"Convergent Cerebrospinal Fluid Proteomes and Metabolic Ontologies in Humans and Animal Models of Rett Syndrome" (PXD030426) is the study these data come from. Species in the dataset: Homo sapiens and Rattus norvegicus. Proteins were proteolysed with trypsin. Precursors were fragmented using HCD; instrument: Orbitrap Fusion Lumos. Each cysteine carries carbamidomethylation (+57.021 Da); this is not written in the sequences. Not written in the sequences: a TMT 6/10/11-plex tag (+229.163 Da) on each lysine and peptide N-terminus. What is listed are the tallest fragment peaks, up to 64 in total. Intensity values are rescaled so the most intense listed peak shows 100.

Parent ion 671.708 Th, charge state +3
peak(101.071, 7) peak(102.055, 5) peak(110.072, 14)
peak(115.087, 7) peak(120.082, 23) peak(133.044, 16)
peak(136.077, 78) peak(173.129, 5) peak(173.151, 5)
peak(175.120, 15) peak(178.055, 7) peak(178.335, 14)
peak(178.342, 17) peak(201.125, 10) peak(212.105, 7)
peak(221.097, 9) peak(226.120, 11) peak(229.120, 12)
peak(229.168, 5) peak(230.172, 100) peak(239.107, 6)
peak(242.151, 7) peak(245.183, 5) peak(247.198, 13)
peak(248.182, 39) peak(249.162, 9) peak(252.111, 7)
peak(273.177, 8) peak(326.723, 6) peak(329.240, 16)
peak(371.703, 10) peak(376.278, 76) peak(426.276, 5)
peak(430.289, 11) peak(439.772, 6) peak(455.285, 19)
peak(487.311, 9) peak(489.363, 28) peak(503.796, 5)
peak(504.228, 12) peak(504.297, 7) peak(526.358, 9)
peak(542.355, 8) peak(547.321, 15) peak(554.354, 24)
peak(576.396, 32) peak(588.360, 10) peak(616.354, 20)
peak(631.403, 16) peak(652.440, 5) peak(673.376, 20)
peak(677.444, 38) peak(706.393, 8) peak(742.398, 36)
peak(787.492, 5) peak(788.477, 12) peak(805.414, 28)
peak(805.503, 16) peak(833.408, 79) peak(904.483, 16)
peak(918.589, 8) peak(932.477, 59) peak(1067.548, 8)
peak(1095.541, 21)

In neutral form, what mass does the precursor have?
M = (m/z − 1.00728) × 3 = 2012.102 Da.

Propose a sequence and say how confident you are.
VTGEGCVYLQTSLK
How sure: firm, 99%

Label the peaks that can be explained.
101.071 = imm Q, 102.055 = imm E, 133.044 = imm C(cam), 136.077 = imm Y, 173.129 = internal SL-CO, 201.125 = internal SL, 230.172 = whole tag, 242.151 = internal LQ, 245.183 = y2²⁺, 329.240 = b1, 376.278 = y1, 430.289 = b2, 487.311 = b3, 489.363 = y2, 576.396 = y3, 588.360 = a4, 616.354 = b4, 673.376 = b5, 677.444 = y4, 787.492 = y5-H2O, 788.477 = y5-NH3, 805.414 = a6, 805.503 = y5, 833.408 = b6, 904.483 = a7, 918.589 = y6, 932.477 = b7, 1067.548 = a8, 1095.541 = b8